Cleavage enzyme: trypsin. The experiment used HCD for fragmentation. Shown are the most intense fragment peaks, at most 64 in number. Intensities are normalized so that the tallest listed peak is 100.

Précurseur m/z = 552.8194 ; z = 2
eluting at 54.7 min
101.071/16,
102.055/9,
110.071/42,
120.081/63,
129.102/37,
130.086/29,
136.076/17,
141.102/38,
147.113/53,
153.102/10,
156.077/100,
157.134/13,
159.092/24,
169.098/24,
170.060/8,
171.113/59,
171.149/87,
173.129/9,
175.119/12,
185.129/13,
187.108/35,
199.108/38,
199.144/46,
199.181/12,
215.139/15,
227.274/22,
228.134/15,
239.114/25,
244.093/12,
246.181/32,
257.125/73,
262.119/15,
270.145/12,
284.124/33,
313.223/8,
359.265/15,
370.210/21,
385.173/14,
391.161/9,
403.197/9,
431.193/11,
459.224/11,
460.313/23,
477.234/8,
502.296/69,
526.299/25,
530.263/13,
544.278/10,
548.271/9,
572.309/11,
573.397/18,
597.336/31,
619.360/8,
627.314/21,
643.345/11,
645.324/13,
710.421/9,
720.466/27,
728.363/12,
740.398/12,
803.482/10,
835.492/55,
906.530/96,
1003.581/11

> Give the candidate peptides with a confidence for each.
- TPADFLTLVK: almost certain, 99%

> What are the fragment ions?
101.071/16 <?>,
102.055/9 <?>,
110.071/42 <?>,
120.081/63 <imm F>,
129.102/37 <y1-H2O>,
130.086/29 <y1-NH3>,
136.076/17 <?>,
141.102/38 <internal PA-CO>,
147.113/53 <y1>,
153.102/10 <?>,
156.077/100 <?>,
157.134/13 <?>,
159.092/24 <?>,
169.098/24 <internal PA>,
170.060/8 <?>,
171.113/59 <a2>,
171.149/87 <?>,
173.129/9 <?>,
175.119/12 <?>,
185.129/13 <?>,
187.108/35 <?>,
199.108/38 <b2>,
199.144/46 <?>,
199.181/12 <?>,
215.139/15 <internal LT>,
227.274/22 <?>,
228.134/15 <?>,
239.114/25 <?>,
244.093/12 <?>,
246.181/32 <y2>,
257.125/73 <?>,
262.119/15 <?>,
270.145/12 <b3>,
284.124/33 <internal PAD>,
313.223/8 <?>,
359.265/15 <y3>,
370.210/21 <?>,
385.173/14 <b4>,
391.161/9 <?>,
403.197/9 <?>,
431.193/11 <internal PADF>,
459.224/11 <?>,
460.313/23 <y4>,
477.234/8 <internal DFLT>,
502.296/69 <y9^2>,
526.299/25 <?>,
530.263/13 <?>,
544.278/10 <internal PADFL>,
548.271/9 <?>,
572.309/11 <?>,
573.397/18 <y5>,
597.336/31 <?>,
619.360/8 <?>,
627.314/21 <b6-H2O>,
643.345/11 <?>,
645.324/13 <b6>,
710.421/9 <?>,
720.466/27 <y6>,
728.363/12 <b7-H2O>,
740.398/12 <?>,
803.482/10 <?>,
835.492/55 <y7>,
906.530/96 <y8>,
1003.581/11 <y9>

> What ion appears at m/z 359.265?
The ion observed at m/z 359.265 is y3. It represents the last 3 residues (LVK), charge 1+.

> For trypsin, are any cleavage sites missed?
Missed sites: 0.

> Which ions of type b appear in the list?
b2, b3, b4 and b6.